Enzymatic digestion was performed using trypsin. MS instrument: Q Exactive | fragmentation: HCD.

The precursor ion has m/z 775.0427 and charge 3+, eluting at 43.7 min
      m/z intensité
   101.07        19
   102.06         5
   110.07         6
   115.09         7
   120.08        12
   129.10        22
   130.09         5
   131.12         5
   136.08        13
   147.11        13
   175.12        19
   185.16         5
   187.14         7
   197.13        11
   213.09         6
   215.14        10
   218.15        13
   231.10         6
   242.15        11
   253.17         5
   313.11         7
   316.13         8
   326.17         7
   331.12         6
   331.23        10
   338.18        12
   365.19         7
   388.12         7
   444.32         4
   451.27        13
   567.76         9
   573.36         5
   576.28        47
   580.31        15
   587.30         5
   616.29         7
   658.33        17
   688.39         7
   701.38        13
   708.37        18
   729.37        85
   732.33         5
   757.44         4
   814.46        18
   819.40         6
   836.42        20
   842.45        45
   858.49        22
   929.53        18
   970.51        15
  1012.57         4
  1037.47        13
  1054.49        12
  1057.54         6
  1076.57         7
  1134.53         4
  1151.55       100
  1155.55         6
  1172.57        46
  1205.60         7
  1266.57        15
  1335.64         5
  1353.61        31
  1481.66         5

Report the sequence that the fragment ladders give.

A neutral mass of 2322.106 Da follows from the precursor at m/z 775.0427 with charge 3+.

We read the y series from the C-terminus, starting from water plus a proton (19.018):
y1 175.12: +156.10 = R
y2 338.18: +163.06 = Y
y3 451.27: +113.09 = L/I
y4 580.31: +129.04 = E
y5 708.37: +128.06 = Q
y6 836.42: +128.05 = Q
y? 1054.49: +218.07 = possibly A + M(+15.99), or M + S
y? 1151.55: +97.06 = P
y? 1266.57: +115.02 = D
y? 1353.61: +87.04 = S
y? 1481.66: +128.05 = Q
MH+ - last y ion: 841.45 = a stretch that the mass alone does not identify

We read the b series from the N-terminus, starting from a proton (1.007):
b? 587.30: +586.29 = a stretch that the mass alone does not identify
b? 658.33: +71.03 = A
b? 729.37: +71.04 = A
b? 842.45: +113.08 = L/I
b? 970.51: +128.06 = Q
b? 1057.54: +87.03 = S
b? 1172.57: +115.03 = D

So far the sequence reads <586.29>AALQSDP<218.07>QQELYR, with masses in place of the unread parts. L = Leu or Ile.

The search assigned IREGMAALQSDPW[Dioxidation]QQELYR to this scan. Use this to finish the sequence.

The gap of 586.29 is IREGM, calculated 586.290.
The gap of 218.07 is W[Dioxidation], calculated 218.069.
The peptide's calculated mass is 2322.106 Da.

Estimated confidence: highly likely, 90%
Peak assignments: 175.12 (y1 +R), 338.18 (y2 +Y), 451.27 (y3 +L), 580.31 (y4 +E), 708.37 (y5 +Q), 836.42 (y6 +Q), 1054.49 (y7 +W[Dioxidation]), 1151.55 (y8 +P), 576.28 (y8^2), 1266.57 (y9 +D), 1353.61 (y10 +S), 1481.66 (y11 +Q), 587.30 (b5), 658.33 (b6 +A), 729.37 (b7 +A), 365.19 (b7^2), 842.45 (b8 +L), 970.51 (b9 +Q), 1057.54 (b10 +S), 1172.57 (b11 +D), 819.40 (y6-17), 1037.47 (y7-17), 567.76 (y8-17^2), 732.33 (y11-18^2), 253.17 (b2-17), 1155.55 (b11-17), 814.46 (a8), 213.09 (internal DP), 242.15 (internal LQ), 313.11 (internal QSD-18), 316.13 (internal PW[Dioxidation]), 331.12 (internal QSD), 101.07 (imm Q), 102.06 (imm E), 136.08 (imm Y)